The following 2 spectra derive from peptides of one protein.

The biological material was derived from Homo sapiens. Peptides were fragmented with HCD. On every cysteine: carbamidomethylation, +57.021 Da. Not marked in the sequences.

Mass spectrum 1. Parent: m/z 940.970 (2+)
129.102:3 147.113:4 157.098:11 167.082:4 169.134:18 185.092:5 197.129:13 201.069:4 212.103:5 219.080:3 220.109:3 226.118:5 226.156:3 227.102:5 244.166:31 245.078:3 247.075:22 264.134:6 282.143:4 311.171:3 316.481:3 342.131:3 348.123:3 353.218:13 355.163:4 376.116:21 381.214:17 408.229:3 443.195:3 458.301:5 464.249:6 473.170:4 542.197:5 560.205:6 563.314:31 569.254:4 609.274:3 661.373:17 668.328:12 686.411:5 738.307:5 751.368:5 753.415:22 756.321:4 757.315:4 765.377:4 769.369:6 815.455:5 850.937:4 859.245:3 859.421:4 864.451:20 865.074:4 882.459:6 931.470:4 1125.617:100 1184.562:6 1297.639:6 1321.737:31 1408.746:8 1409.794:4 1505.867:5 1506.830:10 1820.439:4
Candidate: MDEPSPVPNVEEVTLPK, 99%
Peak identities: 129.102 is y1-18, 147.113 is y1, 157.098 is internal-PS-28, 167.082 is internal-PS-18, 169.134 is internal-PV-28, 185.092 is internal-PS, 197.129 is internal-PV, 212.103 is internal-PN, 219.080 is a2, 226.156 is y2-18, 227.102 is internal-EP, 244.166 is y2, 245.078 is internal-DE, 247.075 is b2, 264.134 is internal-PSP-18, 282.143 is internal-PSP, 311.171 is internal-VPN, 342.131 is internal-DEP, 348.123 is a3, 376.116 is b3, 381.214 is internal-PSPV, 458.301 is y4, 473.170 is b4, 542.197 is b5-18, 560.205 is b5, 563.314 is y10^2+, 569.254 is internal-PNVEE, 661.373 is y12^2+, 668.328 is internal-PNVEEV, 686.411 is y6, 738.307 is b7-18, 753.415 is y14^2+, 756.321 is b7, 815.455 is y7, 1125.617 is y10, 1321.737 is y12

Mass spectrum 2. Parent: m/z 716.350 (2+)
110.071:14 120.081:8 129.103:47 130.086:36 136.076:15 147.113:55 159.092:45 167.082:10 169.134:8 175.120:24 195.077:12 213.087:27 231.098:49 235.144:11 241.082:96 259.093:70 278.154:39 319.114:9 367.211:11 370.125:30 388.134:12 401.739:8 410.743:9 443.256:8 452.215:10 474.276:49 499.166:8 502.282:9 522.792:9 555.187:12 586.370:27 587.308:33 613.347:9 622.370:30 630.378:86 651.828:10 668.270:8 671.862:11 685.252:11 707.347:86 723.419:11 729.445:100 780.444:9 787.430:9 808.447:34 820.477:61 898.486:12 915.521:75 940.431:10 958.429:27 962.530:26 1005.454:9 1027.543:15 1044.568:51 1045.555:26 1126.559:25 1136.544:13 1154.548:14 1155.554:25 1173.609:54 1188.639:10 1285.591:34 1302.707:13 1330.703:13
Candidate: EEEEWVRPVMK, 99%
Peak identities: 129.103 is y1-18, 130.086 is y1-17, 147.113 is y1, 159.092 is imm. W, 231.098 is a2, 241.082 is b2-18, 259.093 is b2, 278.154 is y2, 370.125 is b3-18, 388.134 is b3, 474.276 is y4, 499.166 is b4-18, 522.792 is y8^2+, 587.308 is y9^2+, 613.347 is y5-17, 630.378 is y5, 651.828 is y10^2+, 685.252 is b5-18, 707.347 is precursor-18^2+, 729.445 is y6, 915.521 is y7, 958.429 is b7, 1027.543 is y8-17, 1044.568 is y8, 1126.559 is a9, 1136.544 is b9-18, 1154.548 is b9, 1173.609 is y9, 1285.591 is b10

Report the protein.
SWI/SNF complex subunit SMARCC2 (SMARCC2, Q8TAQ2).

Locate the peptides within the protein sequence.
EEEEWVRPVMK (186-196), MDEPSPVPNVEEVTLPK (343-359).

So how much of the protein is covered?
Together they cover 28 out of 1214 residues (2%).